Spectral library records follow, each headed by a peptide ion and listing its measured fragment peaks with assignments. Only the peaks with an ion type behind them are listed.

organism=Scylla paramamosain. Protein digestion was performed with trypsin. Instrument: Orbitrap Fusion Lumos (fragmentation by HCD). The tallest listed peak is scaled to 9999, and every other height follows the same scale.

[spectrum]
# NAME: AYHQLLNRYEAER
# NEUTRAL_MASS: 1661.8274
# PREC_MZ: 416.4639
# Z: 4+
mz;RA;Ion
110.071;9999;imm H
112.087;716;imm R-NH3
136.076;2420;imm Y
158.092;1468;y1-NH3
175.119;5865;y1
354.156;798;b3-H2O
372.167;2483;b3
375.199;1256;y3
469.228;1823;y7(2+)
500.225;907;b4
504.241;898;y4
525.769;1212;y8(2+)
582.311;1134;y9(2+)
637.828;880;y10-NH3(2+)
646.341;2161;y10(2+)
667.303;1420;y5
920.420;752;y7-NH3
How sure: 99%

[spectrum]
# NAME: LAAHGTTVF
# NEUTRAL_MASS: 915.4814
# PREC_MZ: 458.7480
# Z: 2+
mz;RA;Ion
110.071;2451;imm H
120.081;9999;imm F
157.133;504;a2
166.086;7060;y1
173.128;439;int(TV-CO)
181.108;637;int(AH-CO)
185.128;471;b2
195.087;936;int(HG)
201.123;319;int(TV)
209.103;875;int(AH)
265.155;228;y2
266.125;485;int(AHG)
278.125;385;int(HGT-H2O)
280.140;510;int(AAH)
296.135;387;int(HGT)
337.162;393;int(AAHG)
365.229;1719;a4
367.173;216;int(AHGT)
393.224;1681;b4
397.183;235;int(HGTT)
422.251;489;a5
450.246;1455;b5
523.298;358;a6
533.282;1196;b6-H2O
551.293;1193;b6
624.346;507;a7
634.330;2502;b7-H2O
652.340;923;b7
733.398;209;b8-H2O
How sure: 99%

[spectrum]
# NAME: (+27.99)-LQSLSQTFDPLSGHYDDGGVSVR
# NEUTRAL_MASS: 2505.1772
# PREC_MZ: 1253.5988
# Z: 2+
mz;RA;Ion
101.071;664;imm Q
110.071;2900;imm H
114.091;668;a1
120.081;1152;imm F
136.076;1350;imm Y
142.086;1022;b1
158.092;737;y1-NH3
159.113;2152;int(VS-CO)
173.128;862;int(SL-CO)
175.119;2873;y1
183.149;1144;int(PL-CO)
185.092;538;int(DP-CO)
187.107;611;int(VS)
195.088;815;int(GH)
198.087;1027;int(QS-H2O)
201.123;1053;int(SL)
211.144;832;int(PL)
213.087;529;int(DP)
216.098;1257;int(QS)
242.150;1029;a2
252.134;989;b2-H2O
270.145;7055;b2
282.119;738;int(SGH)
298.176;540;int(PLS)
299.134;776;int(SQT-H2O)
317.145;526;int(SQT)
329.181;926;a3
339.166;9999;b3-H2O
344.193;876;y3-NH3
357.176;3327;b3
361.219;677;y3
452.250;2500;b4-H2O
470.260;522;b4
492.256;975;int(PLSGH)
556.319;525;y6-H2O
557.295;496;b5
574.330;9389;y6
689.357;3440;y7
804.383;1118;y8
967.447;1633;y9
1104.509;845;y10
1161.527;1129;y11
1162.530;1171;y11 isotope
1248.559;1254;y12
1249.561;1509;y12 isotope
1441.681;652;y14-NH3
1458.698;3178;y14
1459.699;4201;y14 isotope
How sure: 90%